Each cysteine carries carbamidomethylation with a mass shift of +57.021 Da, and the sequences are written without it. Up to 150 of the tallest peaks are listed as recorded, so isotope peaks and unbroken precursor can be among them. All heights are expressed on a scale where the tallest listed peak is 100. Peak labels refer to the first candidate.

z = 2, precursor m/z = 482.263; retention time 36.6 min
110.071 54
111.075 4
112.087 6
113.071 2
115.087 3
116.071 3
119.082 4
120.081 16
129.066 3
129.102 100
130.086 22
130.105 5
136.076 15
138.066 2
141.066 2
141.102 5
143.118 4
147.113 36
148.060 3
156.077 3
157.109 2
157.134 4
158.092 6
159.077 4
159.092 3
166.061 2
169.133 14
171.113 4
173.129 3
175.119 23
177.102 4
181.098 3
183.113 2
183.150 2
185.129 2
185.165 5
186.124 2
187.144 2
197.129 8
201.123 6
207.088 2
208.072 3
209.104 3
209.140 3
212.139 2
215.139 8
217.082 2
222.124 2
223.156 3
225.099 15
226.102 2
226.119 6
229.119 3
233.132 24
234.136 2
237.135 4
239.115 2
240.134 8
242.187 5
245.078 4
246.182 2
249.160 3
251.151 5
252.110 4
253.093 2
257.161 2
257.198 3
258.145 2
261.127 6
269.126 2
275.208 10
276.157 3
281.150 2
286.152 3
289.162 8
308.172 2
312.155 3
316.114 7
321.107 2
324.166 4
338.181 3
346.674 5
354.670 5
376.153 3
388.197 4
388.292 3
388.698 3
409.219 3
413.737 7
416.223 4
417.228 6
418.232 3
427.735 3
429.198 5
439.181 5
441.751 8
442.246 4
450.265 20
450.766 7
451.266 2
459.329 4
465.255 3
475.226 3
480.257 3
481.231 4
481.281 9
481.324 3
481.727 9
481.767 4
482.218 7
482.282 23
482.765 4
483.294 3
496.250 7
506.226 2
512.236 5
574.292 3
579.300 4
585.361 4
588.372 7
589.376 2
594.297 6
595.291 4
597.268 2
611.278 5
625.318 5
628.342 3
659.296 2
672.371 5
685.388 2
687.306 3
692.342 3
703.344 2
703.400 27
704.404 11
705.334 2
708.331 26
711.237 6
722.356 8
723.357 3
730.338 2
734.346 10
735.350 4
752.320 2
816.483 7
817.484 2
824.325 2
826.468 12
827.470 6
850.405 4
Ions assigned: y1-H2O 129.102, y1-NH3 130.086, y1-H2O 13C 130.105, y1 147.113, b2-CH4SO 197.129, a2 233.132, a2 13C 234.136, y2-H2O 257.198, b2 261.127, y2 275.208, b3-CH4SO 312.155, b3 376.153, y3 388.292, precursor-CH4SO 2+ 450.265, precursor-CH4SO 2+ 13C 450.766, precursor-CH4SO 2+ 13C2 451.266, y4 459.329, b5-CH4SO 512.236, y5 588.372, y5 13C 589.376, b6-CH4SO 625.318, y6-H2O 685.388, y6 703.400, y6 13C 704.404, y7 816.483, y7 13C 817.484
Leading candidate: M(+15.99)LDEALKK, probability 0.99
Molecular formula: C41H74N10O14S; Bond coverage: 7 of 7; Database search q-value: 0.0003; Measured neutral mass: 962.511 Da; Residues whose order the peaks leave open: none

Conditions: Peptides were produced with trypsin as the protease. Spectra were recorded on Orbitrap Exploris 480 using HCD fragmentation.